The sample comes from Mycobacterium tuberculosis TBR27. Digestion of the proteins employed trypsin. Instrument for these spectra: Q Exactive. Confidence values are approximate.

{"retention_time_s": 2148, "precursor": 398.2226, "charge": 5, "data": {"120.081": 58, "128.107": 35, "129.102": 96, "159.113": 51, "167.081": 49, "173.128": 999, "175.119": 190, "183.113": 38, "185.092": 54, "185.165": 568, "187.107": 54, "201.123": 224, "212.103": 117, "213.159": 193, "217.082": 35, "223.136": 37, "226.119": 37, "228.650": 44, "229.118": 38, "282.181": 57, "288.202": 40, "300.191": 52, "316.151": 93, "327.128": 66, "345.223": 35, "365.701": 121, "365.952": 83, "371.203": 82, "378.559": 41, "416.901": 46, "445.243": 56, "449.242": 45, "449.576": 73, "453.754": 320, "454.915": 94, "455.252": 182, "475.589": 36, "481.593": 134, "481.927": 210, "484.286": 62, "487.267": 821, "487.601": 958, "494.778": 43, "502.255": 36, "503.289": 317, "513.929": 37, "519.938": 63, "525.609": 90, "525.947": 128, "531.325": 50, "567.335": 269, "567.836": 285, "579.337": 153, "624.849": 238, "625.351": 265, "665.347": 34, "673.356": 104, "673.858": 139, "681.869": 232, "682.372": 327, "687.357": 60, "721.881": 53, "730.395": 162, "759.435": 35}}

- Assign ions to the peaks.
  175.12 -> y1, 288.20 -> y2, 345.22 -> y3, 579.34 -> y5, 453.75 -> y8^2, 503.29 -> y9^2, 567.34 -> y10^2, 378.56 -> y10^3, 624.85 -> y11^2, 416.90 -> y11^3, 681.87 -> y12^2, 454.92 -> y12^3, 730.40 -> y13^2, 487.27 -> y13^3, 525.61 -> y14^3, 213.16 -> b2, 300.19 -> b3, 625.35 -> b6, 445.24 -> y8-17^2, 494.78 -> y9-17^2, 673.36 -> y12-17^2, 721.88 -> y13-17^2, 282.18 -> b3-18, 185.17 -> a2, 159.11 -> int. VS-28, 173.13 -> int. SL-28, 183.11 -> int. SL-18, 187.11 -> int. VS, 201.12 -> int. SL, 212.10 -> int. PN, 229.12 -> int. LD, 316.15 -> int. SLD, 327.13 -> int. DPN, 487.60 -> y13^3+i, 525.95 -> y14^3+i, 567.84 -> y10^2+i, 673.86 -> y12-17^2+i, 682.37 -> y12^2+i

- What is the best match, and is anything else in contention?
    LVSLDPNDKVNGRPHGLR (confidence 99%)